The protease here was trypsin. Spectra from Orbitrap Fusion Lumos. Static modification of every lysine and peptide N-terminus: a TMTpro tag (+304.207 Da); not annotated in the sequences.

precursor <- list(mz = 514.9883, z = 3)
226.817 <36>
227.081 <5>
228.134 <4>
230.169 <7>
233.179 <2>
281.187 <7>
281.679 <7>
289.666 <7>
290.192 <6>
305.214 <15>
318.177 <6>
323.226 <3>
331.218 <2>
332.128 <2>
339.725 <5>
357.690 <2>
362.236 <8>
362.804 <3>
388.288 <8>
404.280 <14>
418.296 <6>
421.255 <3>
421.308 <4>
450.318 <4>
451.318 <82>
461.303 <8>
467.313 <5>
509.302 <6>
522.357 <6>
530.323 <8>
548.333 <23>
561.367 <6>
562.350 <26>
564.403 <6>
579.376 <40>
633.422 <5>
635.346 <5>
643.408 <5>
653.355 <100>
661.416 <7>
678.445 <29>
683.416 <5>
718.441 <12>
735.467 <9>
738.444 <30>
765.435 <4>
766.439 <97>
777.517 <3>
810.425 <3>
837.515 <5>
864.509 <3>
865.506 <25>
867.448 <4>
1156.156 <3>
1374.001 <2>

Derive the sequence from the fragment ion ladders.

Taking the precursor at m/z 514.9883 with its charge of 3+, we get a neutral mass of 1541.943 Da.

y-ion series, C-terminus onward, starting at 19.018 (water plus a proton):
y1 451.318: +432.300 = K(+304.21)
y2 579.376: +128.058 = Q
y3 678.445: +99.069 = V
y4 777.517: +99.072 = V
From the last y ion up to MH+: 765.43 = an unresolved gap

b series read N-terminus first; origin at a proton (1.007):
b1 362.236: +361.229 = G with the terminal +304.21
b2 509.302: +147.066 = F
b4 653.355: +144.053 = a gap consistent with G + S
b5 766.439: +113.084 = L/I
b6 865.506: +99.067 = V
From the last b ion to the whole peptide (MH+, less water): 659.43 = an unresolved gap

Reading, N- to C-terminus: GF(144.053 Da)LVVQK (unresolved stretches are given as masses). Each L may be isoleucine.

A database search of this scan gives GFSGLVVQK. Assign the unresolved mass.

144.053 Da is SG, whose residues add up to 144.053.
The whole peptide comes to 1541.943 Da, against 1541.943 measured.

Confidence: confident, 99%
Ion assignments: 451.318 y_1+ | 579.376 y_2+ | 290.192 y_2++ | 678.445 y_3+ | 339.725 y_3++ | 777.517 y_4+ | 362.236 b_1+ | 509.302 b_2+ | 653.355 b_4+ | 766.439 b_5+ | 865.506 b_6+ | 561.367 y_2-H2O+ | 562.350 y_2-NH3+ | 281.679 y_2-NH3++ | 661.416 y_3-NH3+ | 635.346 b_4-H2O+ | 738.444 a_5+ | 837.515 a_6+ | 228.134 VQ internal | 305.214 tag ion